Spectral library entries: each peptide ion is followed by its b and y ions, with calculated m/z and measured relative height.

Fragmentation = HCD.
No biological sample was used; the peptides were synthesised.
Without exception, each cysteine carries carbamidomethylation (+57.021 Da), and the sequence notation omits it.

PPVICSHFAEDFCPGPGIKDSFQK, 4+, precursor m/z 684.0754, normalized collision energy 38
147.113	276	y1
195.113	83	b2
275.171	44	y2
294.181	96	b3
396.197	279	b7(2+)
407.265	51	b4
422.240	119	y3
469.731	145	b8(2+)
505.250	150	b9(2+)
509.272	136	y4
510.280	167	y9(2+)
538.790	86	y10(2+)
569.771	121	b10(2+)
587.317	184	y11(2+)
624.299	108	y5
627.285	999	b11(2+)
654.328	96	b6
667.332	56	y12(2+)
700.819	114	b12(2+)
752.394	192	y6
791.387	252	b7
898.420	69	y16(2+)
922.499	72	y8
1019.552	176	y9
1076.573	105	y10
1156.527	100	b21(2+)
1173.626	224	y11

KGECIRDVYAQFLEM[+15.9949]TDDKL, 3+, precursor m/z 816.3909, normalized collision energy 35
132.102	257	y1
186.124	88	b2
260.197	637	y2
315.166	97	b3
375.224	418	y3
430.208	590	b7(2+)
479.742	232	b8(2+)
490.251	188	y4
561.274	476	b9(2+)
588.281	296	b5
591.298	245	y5
596.793	489	b10(2+)
660.822	999	b11(2+)
734.356	581	b12(2+)
738.334	155	y6
744.382	105	b6
790.898	211	b13(2+)
855.419	133	b14(2+)
859.409	223	b7
867.376	224	y7
958.477	180	b8
980.461	141	y8
1121.541	188	b9
1127.529	87	y9
1192.578	370	b10
1320.636	207	b11

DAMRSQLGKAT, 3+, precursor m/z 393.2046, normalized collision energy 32
120.066	763	y1
187.071	657	b2
191.103	398	y2
319.198	183	y3
376.219	999	y4
430.751	291	y8(2+)
474.213	158	b4
489.303	255	y5
496.271	435	y9(2+)
531.790	59	y10(2+)
561.245	172	b5
689.304	319	b6
704.394	74	y7
859.409	45	b8

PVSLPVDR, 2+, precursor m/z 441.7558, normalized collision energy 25
175.119	51	y1
197.128	265	b2
243.637	6	y4(2+)
284.160	104	b3
300.179	2	y5(2+)
389.214	6	y3
393.229	2	y7(2+)
397.245	45	b4
486.267	352	y4
599.351	73	y5
686.383	999	y6
708.393	2	b7
785.452	174	y7

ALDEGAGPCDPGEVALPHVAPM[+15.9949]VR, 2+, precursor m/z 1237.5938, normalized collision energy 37
175.119	238	y1
185.128	114	b2
274.187	93	y2
300.155	245	b3
429.198	37	b4
486.219	80	b5
518.276	468	y4
557.257	86	b6
589.313	577	y5
614.278	125	b7
688.381	171	y6
744.903	97	y14(2+)
802.417	41	y15(2+)
825.440	75	y7
871.361	35	b9
922.493	999	y8
986.388	76	b10
1035.577	129	y9
1106.614	144	y10
1205.682	77	y11
1269.505	20	b13
1368.574	23	b14
1391.746	27	y13
1439.611	17	b15
1488.799	215	y14
1603.826	19	y15

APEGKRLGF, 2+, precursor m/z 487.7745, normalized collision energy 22
166.086	75	y1
169.097	108	b2
223.108	12	y2
298.140	116	b3
355.161	15	b4
376.724	38	b7(2+)
403.730	169	y7(2+)
405.235	67	b8(2+)
452.256	999	y8(2+)
483.256	34	b5
492.293	46	y4
620.388	21	y5
639.357	31	b6
677.409	235	y6
806.452	237	y7
903.505	25	y8

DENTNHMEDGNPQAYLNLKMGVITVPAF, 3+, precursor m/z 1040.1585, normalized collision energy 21
237.123	16	y2
334.176	999	y3
433.245	45	y4
534.292	20	y5
741.781	29	b13(2+)
777.300	41	b14(2+)
858.831	22	b15(2+)
1028.937	43	b18(2+)
1062.602	13	y10
1086.379	17	b9
1158.505	18	b20(2+)
1187.015	33	b21(2+)
1236.550	82	b22(2+)
1257.444	91	b11
1293.092	68	b23(2+)
1343.615	55	b24(2+)
1393.150	392	b25(2+)
1553.592	21	b14
1716.655	17	b15

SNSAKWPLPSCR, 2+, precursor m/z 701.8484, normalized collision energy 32
175.119	47	y1
202.082	92	b2
289.114	103	b3
335.150	13	y2
360.151	70	b4
422.182	12	y3
458.229	12	y7(2+)
488.246	36	b5
519.234	183	y4
522.276	24	y8(2+)
557.795	12	y9(2+)
632.318	41	y5
658.332	10	y11(2+)
674.326	189	b6
729.371	999	y6
771.378	12	b7
884.462	22	b8
915.451	446	y7
1043.546	98	y8
1114.583	37	y9
1201.615	21	y10